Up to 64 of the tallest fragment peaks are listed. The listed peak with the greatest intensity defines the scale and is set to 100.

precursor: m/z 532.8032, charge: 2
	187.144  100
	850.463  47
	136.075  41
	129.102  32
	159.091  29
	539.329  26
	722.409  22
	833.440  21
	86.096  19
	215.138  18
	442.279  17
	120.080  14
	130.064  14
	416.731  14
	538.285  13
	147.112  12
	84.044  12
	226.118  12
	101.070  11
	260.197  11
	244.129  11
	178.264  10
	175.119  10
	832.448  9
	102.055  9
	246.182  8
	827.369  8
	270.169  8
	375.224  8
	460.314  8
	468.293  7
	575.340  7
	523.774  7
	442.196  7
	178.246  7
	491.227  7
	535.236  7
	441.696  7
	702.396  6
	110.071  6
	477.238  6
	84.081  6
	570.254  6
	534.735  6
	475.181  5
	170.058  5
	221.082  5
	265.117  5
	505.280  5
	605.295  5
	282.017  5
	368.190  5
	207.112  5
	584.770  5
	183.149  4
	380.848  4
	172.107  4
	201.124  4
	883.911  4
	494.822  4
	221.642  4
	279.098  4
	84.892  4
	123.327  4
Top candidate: TIQFDTLVK [high]
Modified residues: none
Molecular formula: C49H81N11O15
Bond coverage: 6 of 8
Observed mass: 1063.592 Da
Stretches of unproven order: T1-I2, T6-L7
Assigned peaks: y1 (147.112), y2 (246.182), y4 (460.314), y5 (575.340), y6 (722.409), y7 (850.463), b2 (215.138), b5 (605.295), y1-18 (129.102), y7-18 (832.448), y7-17 (833.440), y7-18^2+ (416.731), a2 (187.144), internal FDTL (477.238), Imm-Q-17 (84.044), Imm-K-17 (84.081), Imm-L/I (86.096), Imm-Q (101.070), Imm-F (120.080)

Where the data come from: Sample conditions: organism: Saccharomyces cerevisiae. Enzyme: trypsin. Frag. method: HCD.